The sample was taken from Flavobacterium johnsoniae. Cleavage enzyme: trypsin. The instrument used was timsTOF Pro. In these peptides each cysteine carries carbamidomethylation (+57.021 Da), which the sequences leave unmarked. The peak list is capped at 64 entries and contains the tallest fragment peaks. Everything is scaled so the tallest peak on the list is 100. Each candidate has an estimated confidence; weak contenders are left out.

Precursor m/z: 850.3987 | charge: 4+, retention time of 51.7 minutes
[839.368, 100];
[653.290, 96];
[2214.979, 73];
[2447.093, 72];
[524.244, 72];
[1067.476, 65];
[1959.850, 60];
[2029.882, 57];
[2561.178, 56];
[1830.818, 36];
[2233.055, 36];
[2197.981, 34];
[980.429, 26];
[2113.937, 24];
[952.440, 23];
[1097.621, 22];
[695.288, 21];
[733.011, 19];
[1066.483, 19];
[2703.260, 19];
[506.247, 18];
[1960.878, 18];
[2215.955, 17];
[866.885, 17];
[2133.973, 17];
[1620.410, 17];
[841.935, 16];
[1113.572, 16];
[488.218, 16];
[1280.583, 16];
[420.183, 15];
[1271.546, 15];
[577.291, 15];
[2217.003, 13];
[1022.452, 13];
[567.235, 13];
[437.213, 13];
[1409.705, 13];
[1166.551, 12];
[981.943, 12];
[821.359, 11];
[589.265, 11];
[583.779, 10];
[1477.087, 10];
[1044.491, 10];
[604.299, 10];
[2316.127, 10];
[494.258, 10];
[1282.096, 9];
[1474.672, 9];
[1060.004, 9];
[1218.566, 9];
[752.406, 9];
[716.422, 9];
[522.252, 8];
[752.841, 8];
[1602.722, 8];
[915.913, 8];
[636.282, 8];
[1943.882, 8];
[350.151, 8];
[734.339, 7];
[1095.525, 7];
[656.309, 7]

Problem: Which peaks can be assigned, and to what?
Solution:
437.213 → y3 +FDR
524.244 → y4 +S
653.290 → y5 +E
839.368 → y6 +W
420.183 → y6^2+
952.440 → y7 +L
1067.476 → y8 +D
1166.551 → y9 +V
583.779 → y9^2+
567.235 → b4
695.288 → b5 +Q
1022.452 → b8 +PMV
1474.672 → b12
1602.722 → b13 +Q
1830.818 → b15 +EV
915.913 → b15^2+
1959.850 → b16 +E
980.429 → b16^2+
1066.483 → b18^2+ +AT
2447.093 → b21 +TVD
1280.583 → b22^2+ +L
821.359 → y6-H2O
2113.937 → b18-H2O
2214.979 → b19-H2O
2215.955 → b19-NH3

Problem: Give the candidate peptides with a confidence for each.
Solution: HWNEQPMVSLDHQEVEATTVDLWESFDR
Estimated probability: 90%

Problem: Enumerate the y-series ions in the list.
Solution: y3, y4, y5, y6, y7, y8 and y9.

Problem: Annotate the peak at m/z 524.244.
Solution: The peak at m/z 524.244 is the ion y4, which here means the last 4 residues (SFDR), charge 1+.